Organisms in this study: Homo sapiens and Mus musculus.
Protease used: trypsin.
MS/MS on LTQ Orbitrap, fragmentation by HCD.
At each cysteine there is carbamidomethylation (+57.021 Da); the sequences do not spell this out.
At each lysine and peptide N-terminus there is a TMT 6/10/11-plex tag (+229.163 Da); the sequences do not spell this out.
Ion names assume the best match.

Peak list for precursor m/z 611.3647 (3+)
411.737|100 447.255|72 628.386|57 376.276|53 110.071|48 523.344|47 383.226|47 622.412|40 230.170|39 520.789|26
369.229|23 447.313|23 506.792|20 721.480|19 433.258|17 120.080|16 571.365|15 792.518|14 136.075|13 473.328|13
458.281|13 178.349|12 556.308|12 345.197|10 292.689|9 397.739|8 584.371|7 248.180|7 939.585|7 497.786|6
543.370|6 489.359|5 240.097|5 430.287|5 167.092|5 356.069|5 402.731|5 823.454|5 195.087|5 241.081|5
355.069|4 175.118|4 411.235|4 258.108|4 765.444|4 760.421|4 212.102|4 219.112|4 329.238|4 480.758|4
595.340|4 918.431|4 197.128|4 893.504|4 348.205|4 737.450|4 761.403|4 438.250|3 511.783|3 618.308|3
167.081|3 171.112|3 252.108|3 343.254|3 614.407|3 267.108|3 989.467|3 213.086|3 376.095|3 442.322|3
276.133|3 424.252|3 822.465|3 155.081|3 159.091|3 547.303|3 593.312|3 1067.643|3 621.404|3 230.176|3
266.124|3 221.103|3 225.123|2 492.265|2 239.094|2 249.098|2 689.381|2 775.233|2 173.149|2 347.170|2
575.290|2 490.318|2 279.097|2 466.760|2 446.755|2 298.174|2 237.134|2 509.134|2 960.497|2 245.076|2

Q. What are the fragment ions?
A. 376.276 is y1 +K | 523.344 is y2 +F | 622.412 is y3 +V | 721.480 is y4 +V | 792.518 is y5 +A | 939.585 is y6 +F | 1067.643 is y8 +GA | 345.197 is b1 +D | 458.281 is b2 +L | 571.365 is b3 +I | 628.386 is b4 +G | 765.444 is b5 +H | 383.226 is b5^2 | 822.465 is b6 +G | 411.737 is b6^2 | 893.504 is b7 +A | 447.255 is b7^2 | 520.789 is b8^2 +F | 556.308 is b9^2 +A | 402.731 is b6-H2O^2 | 438.250 is b7-H2O^2 | 511.783 is b8-H2O^2 | 547.303 is b9-H2O^2 | 430.287 is a2 | 543.370 is a3 | 737.450 is a5 | 167.092 is int(GH-CO) | 171.112 is int(IG) | 195.087 is int(GH) | 219.112 is int(AF) | 252.108 is int(GHG) | 266.124 is int(HGA) | 276.133 is int(GAF) | 347.170 is int(GAFA) | 110.071 is imm(H) | 120.080 is imm(F) | 230.170 is tag ion

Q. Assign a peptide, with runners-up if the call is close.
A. DLIGHGAFAVVFK, 0.99

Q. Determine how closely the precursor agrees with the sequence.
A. Since the calculated m/z is 611.3660, the error works out to -2.1 ppm.